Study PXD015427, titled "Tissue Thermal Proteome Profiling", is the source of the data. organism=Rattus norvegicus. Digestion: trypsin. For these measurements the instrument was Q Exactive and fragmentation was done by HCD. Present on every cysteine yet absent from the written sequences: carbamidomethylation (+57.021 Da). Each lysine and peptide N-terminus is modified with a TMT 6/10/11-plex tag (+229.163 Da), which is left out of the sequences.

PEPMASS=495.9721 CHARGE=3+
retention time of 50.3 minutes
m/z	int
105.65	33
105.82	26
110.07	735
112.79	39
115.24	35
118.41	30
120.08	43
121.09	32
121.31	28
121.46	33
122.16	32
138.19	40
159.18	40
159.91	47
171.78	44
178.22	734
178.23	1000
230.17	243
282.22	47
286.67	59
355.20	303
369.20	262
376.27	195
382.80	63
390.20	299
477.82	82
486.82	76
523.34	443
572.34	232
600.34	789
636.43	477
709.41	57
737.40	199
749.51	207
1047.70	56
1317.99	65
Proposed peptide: CPLHIIFK (99%)
Modifications: only the fixed ones; Error: +0.1 ppm; Bond coverage: 6 of 7; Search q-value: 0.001; From protein: 6-phosphofructo-2-kinase/fructose-2,6-bisphosphatase 2 (Pfkfb2, Q9JJH5); Residues: 418-425; Measured neutral mass: 1484.894 Da
Explained peaks:
m/z 600.34: b3
m/z 110.07: H immonium
m/z 636.43: y3
m/z 523.34: y2
m/z 390.20: b1
m/z 369.20: b4++
m/z 230.17: intact tag
m/z 572.34: a3
m/z 749.51: y4
m/z 737.40: b4
m/z 376.27: y1
m/z 120.08: F immonium